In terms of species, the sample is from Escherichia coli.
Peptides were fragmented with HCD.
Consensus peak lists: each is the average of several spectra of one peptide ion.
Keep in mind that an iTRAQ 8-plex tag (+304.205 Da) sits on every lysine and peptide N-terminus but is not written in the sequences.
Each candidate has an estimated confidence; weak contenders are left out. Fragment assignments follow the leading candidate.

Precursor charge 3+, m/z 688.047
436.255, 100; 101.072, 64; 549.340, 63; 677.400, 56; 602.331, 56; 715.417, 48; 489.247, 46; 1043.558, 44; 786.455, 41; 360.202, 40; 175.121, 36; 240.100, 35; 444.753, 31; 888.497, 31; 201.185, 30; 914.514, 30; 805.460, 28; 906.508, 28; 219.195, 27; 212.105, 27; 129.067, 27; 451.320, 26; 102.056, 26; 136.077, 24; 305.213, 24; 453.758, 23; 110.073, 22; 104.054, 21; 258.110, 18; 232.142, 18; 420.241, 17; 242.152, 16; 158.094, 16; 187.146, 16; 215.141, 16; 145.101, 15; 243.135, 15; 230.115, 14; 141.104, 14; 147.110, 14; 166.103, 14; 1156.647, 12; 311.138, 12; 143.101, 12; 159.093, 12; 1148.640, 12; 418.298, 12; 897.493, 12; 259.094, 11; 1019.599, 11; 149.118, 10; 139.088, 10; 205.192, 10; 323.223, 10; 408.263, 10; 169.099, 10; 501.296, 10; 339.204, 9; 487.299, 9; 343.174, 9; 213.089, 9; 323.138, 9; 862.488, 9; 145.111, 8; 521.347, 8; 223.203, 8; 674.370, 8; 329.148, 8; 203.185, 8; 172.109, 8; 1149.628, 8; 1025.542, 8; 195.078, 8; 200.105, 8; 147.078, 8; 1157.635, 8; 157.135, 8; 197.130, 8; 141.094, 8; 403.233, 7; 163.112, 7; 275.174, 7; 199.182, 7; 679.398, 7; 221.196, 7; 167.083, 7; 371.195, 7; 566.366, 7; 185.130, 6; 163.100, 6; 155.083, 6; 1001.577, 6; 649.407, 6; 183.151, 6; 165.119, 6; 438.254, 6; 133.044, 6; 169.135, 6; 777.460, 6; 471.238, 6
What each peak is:
| m/z | ion |
|---|---|
| 436.255 | b1 |
| 101.072 | immonium Q |
| 549.340 | b2 |
| 677.400 | b3 |
| 602.331 | y5 |
| 715.417 | y6 |
| 489.247 | y4 |
| 1043.558 | y9 |
| 786.455 | y7 |
| 360.202 | y3 |
| 175.121 | y1 |
| 240.100 | EQ-H2O internal |
| 888.497 | b5-H2O |
| 914.514 | y8 |
| 805.460 | b4 |
| 906.508 | b5 |
| 212.105 | QT-H2O internal |
| 102.056 | immonium E |
| 305.213 | tag ion |
| 104.054 | immonium M |
| 258.110 | EQ internal |
| 232.142 | y2 |
| 242.152 | LQ internal |
| 158.094 | y1-NH3 |
| 187.146 | TI-CO internal |
| 215.141 | TI internal |
| 243.135 | IE internal |
| 230.115 | QT internal |
| 1156.647 | y10 |
| 311.138 | EQA-H2O internal |
| 1148.640 | b7 |
| 897.493 | y8-NH3 |
| 1019.599 | b6 |
| 408.263 | a1 |
| 343.174 | y3-NH3 |
| 521.347 | a2 |
| 329.148 | EQA internal |
| 172.109 | QA-CO internal |
| 1149.628 | b7 isotope |
| 1025.542 | y9-H2O |
| 200.105 | QA internal |
| 1157.635 | y10 isotope |
| 157.135 | AL-CO internal |
| 197.130 | TI-H2O internal |
| 371.195 | IEQ internal |
| 185.130 | AL internal |
| 1001.577 | b6-H2O |
| 649.407 | a3 |
| 777.460 | a4 |
| 471.238 | y4-H2O |
First choice: MLQQTIEQALLEQGR
Confidence: 99%
Next best: none close
Mods: only the fixed ones; Formula: C81[13C]7H152N25[15N]O28S; Explained intensity: 66%; Protein match: Cell division protein ZapA (zapA, P0ADS2); Organism: Escherichia coli; Stretches of unproven order: none